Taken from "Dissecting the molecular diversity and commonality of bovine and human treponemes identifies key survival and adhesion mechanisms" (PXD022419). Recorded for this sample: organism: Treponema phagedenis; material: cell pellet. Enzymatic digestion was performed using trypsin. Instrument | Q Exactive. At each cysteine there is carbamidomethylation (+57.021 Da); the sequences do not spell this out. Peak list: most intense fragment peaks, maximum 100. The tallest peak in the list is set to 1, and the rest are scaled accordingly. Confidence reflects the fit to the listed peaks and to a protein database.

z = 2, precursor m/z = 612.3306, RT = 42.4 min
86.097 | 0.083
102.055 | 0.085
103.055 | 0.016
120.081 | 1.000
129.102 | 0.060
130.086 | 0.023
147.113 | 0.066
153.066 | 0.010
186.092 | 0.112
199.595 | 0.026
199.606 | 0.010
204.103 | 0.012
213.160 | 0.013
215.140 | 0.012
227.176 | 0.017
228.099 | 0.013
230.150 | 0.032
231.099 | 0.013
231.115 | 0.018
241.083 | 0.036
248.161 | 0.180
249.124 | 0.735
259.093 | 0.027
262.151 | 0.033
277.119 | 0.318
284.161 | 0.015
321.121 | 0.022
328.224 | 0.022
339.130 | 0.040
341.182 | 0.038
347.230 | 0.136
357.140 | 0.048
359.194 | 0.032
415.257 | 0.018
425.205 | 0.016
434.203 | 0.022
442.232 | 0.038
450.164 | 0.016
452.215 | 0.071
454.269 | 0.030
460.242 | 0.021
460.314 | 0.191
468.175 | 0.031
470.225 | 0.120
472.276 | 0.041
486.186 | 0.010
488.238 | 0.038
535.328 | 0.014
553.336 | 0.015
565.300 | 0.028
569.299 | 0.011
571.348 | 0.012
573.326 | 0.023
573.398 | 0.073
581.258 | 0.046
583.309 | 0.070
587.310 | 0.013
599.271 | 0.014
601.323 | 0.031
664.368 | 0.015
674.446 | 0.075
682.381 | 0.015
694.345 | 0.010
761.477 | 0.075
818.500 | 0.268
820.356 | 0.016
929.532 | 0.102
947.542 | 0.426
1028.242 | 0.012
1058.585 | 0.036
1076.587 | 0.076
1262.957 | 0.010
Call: FEEGSTILVTK (prob. 99%)
Modifications: none | Error: +1.7 ppm | Cleavages seen: 10 of 10 | Neutral mass: 1222.647 Da
Fragment assignments: 86.10 -> imm. L/I, 102.06 -> imm. E, 120.08 -> imm. F, 129.10 -> y1-H2O, 130.09 -> y1-NH3, 147.11 -> y1, 213.16 -> internal LV, 215.14 -> internal TI, 227.18 -> internal IL, 230.15 -> y2-H2O, 231.10 -> internal EE-CO, 241.08 -> internal EE-H2O, 248.16 -> y2, 249.12 -> a2, 259.09 -> internal EE, 277.12 -> b2, 328.22 -> internal TIL, 347.23 -> y3, 359.19 -> internal GSTI, 415.26 -> internal STIL, 460.31 -> y4, 573.40 -> y5, 674.45 -> y6, 761.48 -> y7, 818.50 -> y8, 929.53 -> y9-H2O, 947.54 -> y9, 1076.59 -> y10